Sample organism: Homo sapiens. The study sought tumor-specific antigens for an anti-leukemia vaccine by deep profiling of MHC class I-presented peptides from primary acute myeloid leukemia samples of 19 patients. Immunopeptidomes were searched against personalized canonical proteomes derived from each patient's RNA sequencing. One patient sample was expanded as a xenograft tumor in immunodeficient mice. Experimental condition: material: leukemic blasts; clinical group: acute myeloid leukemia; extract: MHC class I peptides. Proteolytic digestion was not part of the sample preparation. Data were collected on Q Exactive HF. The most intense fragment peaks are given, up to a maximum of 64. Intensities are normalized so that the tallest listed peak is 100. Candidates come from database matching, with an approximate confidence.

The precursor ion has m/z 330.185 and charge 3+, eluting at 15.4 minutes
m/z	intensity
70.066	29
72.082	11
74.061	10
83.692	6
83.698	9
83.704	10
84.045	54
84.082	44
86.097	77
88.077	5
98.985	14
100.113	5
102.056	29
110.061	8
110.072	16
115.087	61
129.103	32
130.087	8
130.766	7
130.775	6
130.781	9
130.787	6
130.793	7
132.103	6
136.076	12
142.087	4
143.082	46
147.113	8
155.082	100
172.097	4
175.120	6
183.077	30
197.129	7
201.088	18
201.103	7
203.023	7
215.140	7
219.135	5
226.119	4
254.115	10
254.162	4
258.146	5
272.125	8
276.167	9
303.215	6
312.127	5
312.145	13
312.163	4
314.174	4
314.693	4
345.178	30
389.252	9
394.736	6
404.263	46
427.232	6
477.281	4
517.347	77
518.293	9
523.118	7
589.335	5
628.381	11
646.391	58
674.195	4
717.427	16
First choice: EAAAEITRK - 0.99
Mods: none
Molecular formula: C41H73N13O15
Monoisotopic mass: 987.5349 Da
Share of listed intensity explained: 51%
Bond coverage: 7 of 8
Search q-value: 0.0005
Species: Homo sapiens
Residues whose order the peaks leave open: E1-A2
Annotated peaks: 517.347 is y4, 86.097 is Imm-L/I, 646.391 is y5, 84.045 is Imm-E-H2O, 404.263 is y3, 84.082 is Imm-K-NH3, 129.103 is y1-H2O, 183.077 is b2-H2O, 102.056 is a1, 201.088 is b2, 717.427 is y6, 628.381 is y5-H2O, 74.061 is y1^2, 254.115 is b3-H2O, 147.113 is y1, 130.087 is y1-NH3, 272.125 is b3, 394.736 is y7^2, 303.215 is y2, 314.693 is y5-H2O^2, 314.174 is AEI internal